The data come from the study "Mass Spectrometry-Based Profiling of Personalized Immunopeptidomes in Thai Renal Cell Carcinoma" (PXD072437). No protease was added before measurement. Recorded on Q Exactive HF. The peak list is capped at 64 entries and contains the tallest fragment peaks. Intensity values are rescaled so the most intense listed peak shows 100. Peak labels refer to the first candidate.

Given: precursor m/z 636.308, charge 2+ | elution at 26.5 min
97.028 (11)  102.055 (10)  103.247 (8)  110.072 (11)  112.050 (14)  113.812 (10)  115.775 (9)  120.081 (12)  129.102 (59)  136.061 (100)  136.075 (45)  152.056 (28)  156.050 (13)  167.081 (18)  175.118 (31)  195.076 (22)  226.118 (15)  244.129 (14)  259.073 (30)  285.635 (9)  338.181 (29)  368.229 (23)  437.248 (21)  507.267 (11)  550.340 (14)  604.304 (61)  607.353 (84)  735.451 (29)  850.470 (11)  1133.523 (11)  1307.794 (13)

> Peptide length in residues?
A total of 10 residues.

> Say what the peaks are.
175.12 [y1], 338.18 [y2], 437.25 [y3], 550.34 [y4], 607.35 [y5], 735.45 [y6], 368.23 [y6++], 850.47 [y7], 507.27 [y8++], 259.07 [b2], 195.08 [b2-CH4SO], 604.30 [precursor-CH4SO++], 244.13 [internal-DK], 136.08 [imm Y]

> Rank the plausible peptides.
(pyro)-QM(ox)YDKGLVYR (high)

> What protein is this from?
Isoleucine--tRNA ligase, mitochondrial (IARS2, Q9NSE4), residues 229 to 238.

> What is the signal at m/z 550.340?
mz=550.340; ion=y4; description=the last 4 residues (LVYR), charge 1+

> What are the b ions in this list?
b2.